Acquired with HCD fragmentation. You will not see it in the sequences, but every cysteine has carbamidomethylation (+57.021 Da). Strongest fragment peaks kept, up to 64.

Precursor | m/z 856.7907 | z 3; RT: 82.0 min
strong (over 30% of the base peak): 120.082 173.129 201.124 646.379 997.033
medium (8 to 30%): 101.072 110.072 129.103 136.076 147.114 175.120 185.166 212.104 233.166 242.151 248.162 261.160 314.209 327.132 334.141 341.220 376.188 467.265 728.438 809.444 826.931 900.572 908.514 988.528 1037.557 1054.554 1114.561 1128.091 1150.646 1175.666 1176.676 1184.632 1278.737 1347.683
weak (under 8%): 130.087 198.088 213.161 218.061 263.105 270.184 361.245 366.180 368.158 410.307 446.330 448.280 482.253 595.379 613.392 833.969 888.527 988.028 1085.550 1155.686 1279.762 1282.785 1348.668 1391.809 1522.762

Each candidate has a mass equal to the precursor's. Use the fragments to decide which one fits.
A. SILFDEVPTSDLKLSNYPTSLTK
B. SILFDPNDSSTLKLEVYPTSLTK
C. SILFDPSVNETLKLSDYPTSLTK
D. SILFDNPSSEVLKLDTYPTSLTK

B, i.e. SILFDPNDSSTLKLEVYPTSLTK.

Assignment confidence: very strong
Explained peaks:
120.08,Imm-F
129.10,y1-H2O
130.09,y1-NH3
136.08,Imm-Y
147.11,y1
173.13,a2
201.12,b2
212.10,int. PN
233.17,int. LF-CO
248.16,y2
261.16,int. LF
263.11,int. FD
314.21,b3
327.13,int. DPN
361.25,y3
376.19,int. LFD
448.28,y4
646.38,y6
809.44,y7
833.97,y15++
908.51,y8
988.03,y18-H2O++
988.53,y18-NH3++
997.03,y18++
1037.56,y9
1054.55,y19++
1128.09,y20++
1150.65,y10
1184.63,y21++
1278.74,y11
1391.81,y12